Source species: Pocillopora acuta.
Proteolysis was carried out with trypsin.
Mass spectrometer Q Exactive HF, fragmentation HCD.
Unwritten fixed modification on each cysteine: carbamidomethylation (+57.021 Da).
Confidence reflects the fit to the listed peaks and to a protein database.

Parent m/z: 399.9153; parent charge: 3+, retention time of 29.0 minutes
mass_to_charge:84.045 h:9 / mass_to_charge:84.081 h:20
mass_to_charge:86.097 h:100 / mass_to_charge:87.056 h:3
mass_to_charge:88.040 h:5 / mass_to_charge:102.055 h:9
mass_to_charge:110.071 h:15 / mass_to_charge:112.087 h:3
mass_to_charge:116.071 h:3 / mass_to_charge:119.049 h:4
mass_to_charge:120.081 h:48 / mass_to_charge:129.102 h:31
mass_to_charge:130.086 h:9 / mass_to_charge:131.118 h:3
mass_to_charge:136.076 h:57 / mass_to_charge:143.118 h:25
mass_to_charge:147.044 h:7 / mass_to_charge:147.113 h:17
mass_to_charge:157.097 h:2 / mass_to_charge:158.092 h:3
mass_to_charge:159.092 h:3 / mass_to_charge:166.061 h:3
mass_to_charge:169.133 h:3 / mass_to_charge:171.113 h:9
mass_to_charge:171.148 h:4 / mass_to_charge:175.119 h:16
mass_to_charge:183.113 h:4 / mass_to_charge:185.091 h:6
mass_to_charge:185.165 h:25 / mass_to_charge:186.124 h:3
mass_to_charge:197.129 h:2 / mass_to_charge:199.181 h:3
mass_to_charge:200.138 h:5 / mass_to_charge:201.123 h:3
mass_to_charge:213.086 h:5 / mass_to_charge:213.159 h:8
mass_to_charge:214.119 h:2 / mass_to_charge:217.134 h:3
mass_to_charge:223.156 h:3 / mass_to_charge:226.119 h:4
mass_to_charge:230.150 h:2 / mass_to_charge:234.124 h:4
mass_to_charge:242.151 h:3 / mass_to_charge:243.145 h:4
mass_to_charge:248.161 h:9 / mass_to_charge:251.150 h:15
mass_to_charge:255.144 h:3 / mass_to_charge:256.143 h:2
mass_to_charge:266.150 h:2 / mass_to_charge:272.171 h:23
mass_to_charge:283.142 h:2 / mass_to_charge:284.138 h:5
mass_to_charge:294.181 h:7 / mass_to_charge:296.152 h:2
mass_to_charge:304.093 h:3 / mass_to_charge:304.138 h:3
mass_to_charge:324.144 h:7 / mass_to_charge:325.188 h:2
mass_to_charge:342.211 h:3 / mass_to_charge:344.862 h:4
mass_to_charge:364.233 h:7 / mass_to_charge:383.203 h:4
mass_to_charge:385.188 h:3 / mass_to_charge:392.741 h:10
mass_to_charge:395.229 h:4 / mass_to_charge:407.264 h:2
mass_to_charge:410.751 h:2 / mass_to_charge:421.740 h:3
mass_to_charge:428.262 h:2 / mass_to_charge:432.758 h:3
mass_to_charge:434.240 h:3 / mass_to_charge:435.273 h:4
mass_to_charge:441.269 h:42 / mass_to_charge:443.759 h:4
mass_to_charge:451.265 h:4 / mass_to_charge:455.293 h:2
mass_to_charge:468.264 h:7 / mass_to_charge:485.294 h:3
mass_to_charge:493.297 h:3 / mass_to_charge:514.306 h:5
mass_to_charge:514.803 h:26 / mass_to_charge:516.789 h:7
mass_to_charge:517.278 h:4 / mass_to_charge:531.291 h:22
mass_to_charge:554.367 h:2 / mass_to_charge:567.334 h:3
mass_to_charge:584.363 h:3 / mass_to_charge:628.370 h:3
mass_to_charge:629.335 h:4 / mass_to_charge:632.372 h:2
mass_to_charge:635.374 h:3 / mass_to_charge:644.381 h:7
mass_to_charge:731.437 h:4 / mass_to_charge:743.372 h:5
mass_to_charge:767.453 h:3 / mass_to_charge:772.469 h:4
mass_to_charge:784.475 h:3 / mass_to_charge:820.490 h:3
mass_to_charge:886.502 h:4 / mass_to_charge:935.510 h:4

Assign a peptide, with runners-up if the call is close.
LVVNKIPWTK
Assignment confidence: almost certain, 99%
Competing matches: none

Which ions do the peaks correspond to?
84.081 immonium K-NH3; 86.097 immonium L/I; 87.056 immonium N; 116.071 y2-NH3++; 129.102 y1-H2O; 130.086 y1-NH3; 147.113 y1; 159.092 immonium W; 185.165 a2; 213.159 b2; 230.150 y2-H2O; 248.161 y2; 266.150 y4++; 342.211 internal VNK; 385.188 internal PWT; 434.240 y3; 443.759 y7++; 493.297 y8++; 531.291 y4; 554.367 b5; 644.381 y5; 772.469 y6

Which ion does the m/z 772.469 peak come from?
For m/z 772.469, the assignment is y6: the last 6 residues (KIPWTK), charge 1+.